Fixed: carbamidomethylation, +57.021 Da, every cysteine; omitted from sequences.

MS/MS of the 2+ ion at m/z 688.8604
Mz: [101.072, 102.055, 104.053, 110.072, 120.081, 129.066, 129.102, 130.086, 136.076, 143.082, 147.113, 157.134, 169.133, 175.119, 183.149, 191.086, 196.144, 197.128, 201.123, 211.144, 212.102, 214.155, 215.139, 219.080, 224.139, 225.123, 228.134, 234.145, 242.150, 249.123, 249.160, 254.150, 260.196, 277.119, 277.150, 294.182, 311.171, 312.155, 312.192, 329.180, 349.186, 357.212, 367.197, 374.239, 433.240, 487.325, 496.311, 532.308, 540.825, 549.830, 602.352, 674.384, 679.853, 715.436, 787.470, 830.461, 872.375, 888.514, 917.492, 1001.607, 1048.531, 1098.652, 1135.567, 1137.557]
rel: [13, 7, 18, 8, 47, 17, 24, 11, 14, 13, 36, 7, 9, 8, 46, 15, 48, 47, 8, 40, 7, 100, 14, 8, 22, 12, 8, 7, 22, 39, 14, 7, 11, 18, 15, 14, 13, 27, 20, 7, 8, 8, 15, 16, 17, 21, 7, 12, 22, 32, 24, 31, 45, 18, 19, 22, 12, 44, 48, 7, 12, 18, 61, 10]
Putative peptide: QISMSDIDLNLK
How sure: high, 99%
Competing matches: -
Modified residues: none; Monoisotopic mass: 1375.7017 Da; Explained intensity: 48%; Bond coverage: 10 of 11; Protein match: Neuroblast differentiation-associated protein AHNAK (AHNAK, Q09666); Residues whose order the peaks leave open: Q1-I2
Identified fragments: 101.072 -> a1, 104.053 -> M immonium, 129.102 -> y1-H2O, 130.086 -> y1-NH3, 147.113 -> y1, 191.086 -> internal SM-CO, 201.123 -> internal IS, 214.155 -> a2, 219.080 -> internal SM, 224.139 -> b2-H2O, 225.123 -> b2-NH3, 228.134 -> internal LN, 242.150 -> b2, 260.196 -> y2, 311.171 -> b3-H2O, 312.155 -> b3-NH3, 329.180 -> b3, 357.212 -> y3-NH3, 374.239 -> y3, 487.325 -> y4, 602.352 -> y5, 679.853 -> prec-H2O²⁺, 715.436 -> y6, 830.461 -> y7, 872.375 -> b8-H2O, 917.492 -> y8, 1048.531 -> y9, 1135.567 -> y10
Apparently also in the isolation window: FEPLTLAAVGAASK/2 at m/z 687.89, with 234.145 -> y2, 277.119 -> b2, 433.240 -> y5, 532.308 -> y6, 674.384 -> y8, 787.470 -> y9, 888.514 -> y10, 1098.652 -> y12

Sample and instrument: The specimen is from Homo sapiens. The sample: material: peripheral blood mononuclear cell nuclear extract; treatment: none (nuclear proteome); extract: nuclear extract, FASP digest; method: label-free, SAX fractionation; fraction: SAX pH 8. Dissociation method: HCD.